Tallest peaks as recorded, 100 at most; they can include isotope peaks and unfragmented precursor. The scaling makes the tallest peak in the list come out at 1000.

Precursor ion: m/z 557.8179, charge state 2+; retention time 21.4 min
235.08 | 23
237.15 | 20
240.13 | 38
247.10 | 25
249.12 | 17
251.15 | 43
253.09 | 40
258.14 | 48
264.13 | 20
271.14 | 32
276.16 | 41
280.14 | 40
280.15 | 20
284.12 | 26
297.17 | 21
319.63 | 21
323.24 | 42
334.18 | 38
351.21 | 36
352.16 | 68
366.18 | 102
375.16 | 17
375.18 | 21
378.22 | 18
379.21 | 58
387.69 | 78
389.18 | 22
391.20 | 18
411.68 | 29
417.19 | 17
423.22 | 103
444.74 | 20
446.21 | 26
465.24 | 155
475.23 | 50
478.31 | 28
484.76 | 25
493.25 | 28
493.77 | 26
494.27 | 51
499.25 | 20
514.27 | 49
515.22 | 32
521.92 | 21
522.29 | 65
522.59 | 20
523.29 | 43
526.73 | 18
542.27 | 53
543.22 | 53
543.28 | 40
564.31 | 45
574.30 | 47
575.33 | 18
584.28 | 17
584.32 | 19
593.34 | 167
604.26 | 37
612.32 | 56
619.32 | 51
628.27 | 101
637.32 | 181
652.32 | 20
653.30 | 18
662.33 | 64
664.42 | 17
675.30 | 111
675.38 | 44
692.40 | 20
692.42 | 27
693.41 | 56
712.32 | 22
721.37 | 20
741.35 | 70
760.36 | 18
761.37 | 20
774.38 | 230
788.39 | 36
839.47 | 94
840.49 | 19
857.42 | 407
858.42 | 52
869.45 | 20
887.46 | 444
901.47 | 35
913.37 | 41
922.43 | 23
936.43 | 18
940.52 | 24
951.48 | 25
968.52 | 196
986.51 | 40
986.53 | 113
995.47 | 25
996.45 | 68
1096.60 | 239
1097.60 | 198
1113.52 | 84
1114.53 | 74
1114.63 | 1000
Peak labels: 258.14 y2-H2O | 276.16 y2 | 297.17 b5(2+) | 323.24 b3-H2O | 352.16 int. HDV | 366.18 int. LHD | 387.69 y6(2+) | 423.22 y3 | 465.24 int. VLHD | 478.31 b4 | 484.76 b8(2+) | 493.77 y8(2+) | 522.29 y4 | 523.29 y4+i | 575.33 b5-H2O | 593.34 b5 | 619.32 y5-H2O | 637.32 y5 | 675.38 b6-NH3 | 692.42 b6 | 774.38 y6 | 839.47 b7 | 869.45 y7-H2O | 887.46 y7 | 940.52 a8 | 951.48 b8-NH3 | 968.52 b8 | 986.53 y8 | 1114.63 precursor
Candidate: KVLHDVFEK (prob. 99%)
Mods: none; Molecular formula: C52H83N13O14; Monoisotopic mass: 1113.6182 Da; Precursor error: +2.7 ppm; Intensity explained: 52%; Bonds covered: 8 of 8; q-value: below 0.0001; Source protein: Very-long-chain acyl-CoA synthetase (CCNA_02384, A0A0H3CAI6)
Apparently also in the isolation window: AAQYVAAHPGEVC(cam)PAK (3+), giving 271.14 b3 | 574.30 y5 | 760.36 y7 | 857.42 y8

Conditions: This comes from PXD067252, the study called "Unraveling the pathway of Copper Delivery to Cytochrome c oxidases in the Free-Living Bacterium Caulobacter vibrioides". organism=Caulobacter vibrioides NA1000. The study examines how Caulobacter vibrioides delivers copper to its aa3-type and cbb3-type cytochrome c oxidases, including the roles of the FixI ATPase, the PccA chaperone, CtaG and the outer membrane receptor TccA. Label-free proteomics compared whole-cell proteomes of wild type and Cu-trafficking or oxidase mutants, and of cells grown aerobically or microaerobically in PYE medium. Recorded for this sample: strain: NA1000; material: whole cells. Protease: trypsin. Mass spectrometer used: timsTOF Pro.